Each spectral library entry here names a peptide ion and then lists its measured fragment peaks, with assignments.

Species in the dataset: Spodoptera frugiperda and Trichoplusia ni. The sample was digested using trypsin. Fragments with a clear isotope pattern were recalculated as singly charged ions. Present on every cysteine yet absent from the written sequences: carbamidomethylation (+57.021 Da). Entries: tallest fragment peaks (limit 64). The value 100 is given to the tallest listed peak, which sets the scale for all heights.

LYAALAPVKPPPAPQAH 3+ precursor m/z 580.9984
110.072 40 immonium H
115.087 8
120.081 50
129.066 10
129.102 84
130.086 21
136.076 100 immonium Y
141.102 9
147.077 10
147.113 33
153.102 18
156.077 27 y1
157.061 10
157.133 10
158.092 9
166.086 17
169.097 12
169.134 17
171.149 11
175.119 54
183.055 20
185.129 11
185.165 7
187.108 34
197.128 23
199.144 7
201.106 17
201.124 14
207.112 8
211.145 8
215.103 28
215.139 16
217.081 7
226.119 7
226.154 7
227.115 13 y2
229.100 14
235.107 13
243.133 21
244.165 21
248.161 9
249.160 58 a2
256.165 22 AAL internal
273.119 10
277.155 31 b2
286.103 15
306.145 12 YAA internal
325.223 19 PVK internal
344.145 17
348.192 16 b3
363.203 8 PPPA internal
452.225 21 y4
517.335 9
563.254 24
564.240 14
616.405 8
620.315 13 y6
717.370 30 y7
745.447 14
814.421 71 y8
818.418 8
821.403 8
931.507 10
1138.645 9 y11
Assignment confidence: secure, 99%

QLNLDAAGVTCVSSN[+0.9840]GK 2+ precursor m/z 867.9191
110.072 46
120.081 13
129.102 76 y1-H2O
130.087 21 y1-NH3
136.076 20
147.113 39 y1
170.093 45
196.145 17
197.129 53
200.140 17 LN-CO internal
204.134 48 y2
214.155 60 a2
218.096 48
224.139 19 b2-H2O
225.123 28 b2-NH3
226.118 20
228.132 30 LN internal
242.150 44 b2
244.130 15
246.091 39
253.093 26
261.156 31
270.109 20
319.161 36 y3
327.128 19
338.182 21 b3-H2O
339.167 100 b3-NH3
343.162 16 NLD internal
345.160 22
356.192 34 b3
358.172 14
375.199 34
406.194 27 y4
424.257 15
452.250 26 b4-NH3
475.217 13 y5-H2O
488.285 23
493.225 59 y5
525.281 21
566.292 16 b5-H2O
567.281 25 b5-NH3
592.295 17 y6
638.316 17 b6-NH3
640.310 24
651.273 13
709.334 14
752.322 19 y7
853.371 46 y8
877.383 16
894.399 16
937.439 26
1009.462 45 y10
1018.489 19
1035.414 14
1050.522 19
1080.500 31 y11
1148.501 17
1151.536 24 y12
1163.605 15
1219.562 58
1266.563 30 y13
1520.775 21
1537.797 67
1635.778 22
Assignment confidence: secure, 99%